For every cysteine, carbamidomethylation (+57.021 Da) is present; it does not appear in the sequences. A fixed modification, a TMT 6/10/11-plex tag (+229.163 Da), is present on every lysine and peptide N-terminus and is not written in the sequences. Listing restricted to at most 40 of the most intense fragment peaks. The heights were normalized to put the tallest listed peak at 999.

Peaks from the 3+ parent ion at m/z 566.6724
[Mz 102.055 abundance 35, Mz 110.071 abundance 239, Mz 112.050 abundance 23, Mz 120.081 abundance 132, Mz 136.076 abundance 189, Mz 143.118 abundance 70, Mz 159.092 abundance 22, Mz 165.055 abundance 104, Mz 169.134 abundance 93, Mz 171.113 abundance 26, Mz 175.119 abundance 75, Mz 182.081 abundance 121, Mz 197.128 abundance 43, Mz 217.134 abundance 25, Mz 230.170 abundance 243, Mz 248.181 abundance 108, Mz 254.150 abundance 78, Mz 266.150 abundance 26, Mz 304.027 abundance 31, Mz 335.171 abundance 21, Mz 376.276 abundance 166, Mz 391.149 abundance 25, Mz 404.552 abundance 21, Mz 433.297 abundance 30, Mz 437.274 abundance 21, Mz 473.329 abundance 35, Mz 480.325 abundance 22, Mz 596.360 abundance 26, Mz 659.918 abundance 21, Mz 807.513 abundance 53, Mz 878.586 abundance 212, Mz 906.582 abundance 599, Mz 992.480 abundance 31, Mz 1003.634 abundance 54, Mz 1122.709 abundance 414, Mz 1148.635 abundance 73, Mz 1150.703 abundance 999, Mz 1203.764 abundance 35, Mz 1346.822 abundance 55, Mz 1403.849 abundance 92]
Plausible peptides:
#1 YKGVPFPVGLY - secure
PTMs: only the fixed ones; Share of listed intensity explained: 74%; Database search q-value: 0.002; Protein match: Sulfotransferase 2B1 (SULT2B1, O00204); Location: 34-44; Protein's organism: Homo sapiens; Measured neutral mass: 1696.995 Da; Residues the ladder does not order: Y1-G3, P7-V8
Explained peaks: 182.081 (y1), 807.513 (b3), 906.582 (b4), 1003.634 (b5), 1150.703 (b6), 1346.822 (b8), 1403.849 (b9), 878.586 (a4), 1122.709 (a6), 143.118 (int GL-CO), 169.134 (int VP-CO), 171.113 (int GL), 197.128 (int VP), 254.150 (int GVP), 120.081 (imm F), 136.076 (imm Y), 230.170 (intact tag)

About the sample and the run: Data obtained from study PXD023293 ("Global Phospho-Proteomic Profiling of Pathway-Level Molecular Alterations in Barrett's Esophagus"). Organism of origin: Homo sapiens. Conditions of this sample: material: esophageal biopsy; multiplexed: Barrett's esophagus, paired adjacent normal and non-Barrett's control biopsies. Cleaved with trypsin. Mass spectrometer: Q Exactive HF-X. Peaks come from MaxQuant's processed lists, in which most multiply charged fragments are given as 1+.